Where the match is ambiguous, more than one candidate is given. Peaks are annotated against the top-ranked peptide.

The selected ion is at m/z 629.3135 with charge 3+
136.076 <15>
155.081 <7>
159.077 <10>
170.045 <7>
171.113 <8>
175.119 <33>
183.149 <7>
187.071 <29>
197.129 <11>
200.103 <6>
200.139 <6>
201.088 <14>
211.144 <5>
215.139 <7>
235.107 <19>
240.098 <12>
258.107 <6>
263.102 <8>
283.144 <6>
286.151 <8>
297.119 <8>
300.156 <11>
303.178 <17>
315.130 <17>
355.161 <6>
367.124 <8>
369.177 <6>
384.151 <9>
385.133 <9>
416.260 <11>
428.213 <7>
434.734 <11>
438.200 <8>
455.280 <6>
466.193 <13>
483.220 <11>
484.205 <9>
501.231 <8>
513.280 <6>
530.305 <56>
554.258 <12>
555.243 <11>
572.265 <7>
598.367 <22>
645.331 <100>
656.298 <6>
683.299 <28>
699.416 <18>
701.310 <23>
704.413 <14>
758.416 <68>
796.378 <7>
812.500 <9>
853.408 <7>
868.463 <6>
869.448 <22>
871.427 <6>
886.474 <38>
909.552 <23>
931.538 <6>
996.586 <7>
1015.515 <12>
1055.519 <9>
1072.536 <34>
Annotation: 175.12 = y1, 303.18 = y2, 416.26 = y3, 530.31 = y4, 645.33 = y5, 758.42 = y6, 886.47 = y7, 1015.52 = y8, 1072.54 = y9, 200.10 = b2, 315.13 = b3, 501.23 = b5, 572.27 = b6, 701.31 = b7, 286.15 = y2-NH3, 513.28 = y4-NH3, 868.46 = y7-H2O, 869.45 = y7-NH3, 434.73 = y7-H2O²⁺, 1055.52 = y9-NH3, 297.12 = b3-H2O, 384.15 = b4-H2O, 385.13 = b4-NH3, 483.22 = b5-H2O, 484.21 = b5-NH3, 554.26 = b6-H2O, 555.24 = b6-NH3, 683.30 = b7-H2O, 796.38 = b8-H2O, 853.41 = b9-H2O, 159.08 = int AD-CO, 171.11 = int VA, 187.07 = int AD, 201.09 = int AE, 240.10 = int EQ-H2O, 258.11 = int EQ, 300.16 = int VAE, 428.21 = int LGEQ
Assignment: QADSVAELGEQIDNLQR 99%
Formula: C77H128N24O31 | Precursor error: +0.5 ppm

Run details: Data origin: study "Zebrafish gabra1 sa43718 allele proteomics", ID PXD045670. The specimen is from Danio rerio. The sample: material: whole brain homogenate. The protease here was trypsin. Spectrometer: Q Exactive.